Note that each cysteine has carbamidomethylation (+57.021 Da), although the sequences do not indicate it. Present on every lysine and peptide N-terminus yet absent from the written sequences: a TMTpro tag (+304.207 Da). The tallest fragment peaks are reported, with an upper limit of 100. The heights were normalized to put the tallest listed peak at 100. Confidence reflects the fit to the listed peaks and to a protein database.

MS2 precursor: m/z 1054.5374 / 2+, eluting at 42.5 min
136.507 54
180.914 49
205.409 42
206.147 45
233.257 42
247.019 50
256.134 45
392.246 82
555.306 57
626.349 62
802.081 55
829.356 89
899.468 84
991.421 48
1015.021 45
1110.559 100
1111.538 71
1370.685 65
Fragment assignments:
ion	m/z
y8	829.36
b1	392.25
b2	555.31
b3	626.35
b5	899.47
Sequence: SYALCVPLAPGEGCGPR
P(correct): 90%
Modified residues: only the fixed ones | Cleavages seen: 5 of 16 | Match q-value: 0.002 | From protein: UMP-CMP kinase 2, mitochondrial (Cmpk2, Q3U5Q7) | Stretches of unproven order: L4-C5, V6-A9, P10-R17

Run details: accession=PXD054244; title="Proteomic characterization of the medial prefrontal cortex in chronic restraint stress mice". Sampled organism(s): Mus musculus. The protease here was trypsin. The spectra were recorded on Orbitrap Fusion Lumos.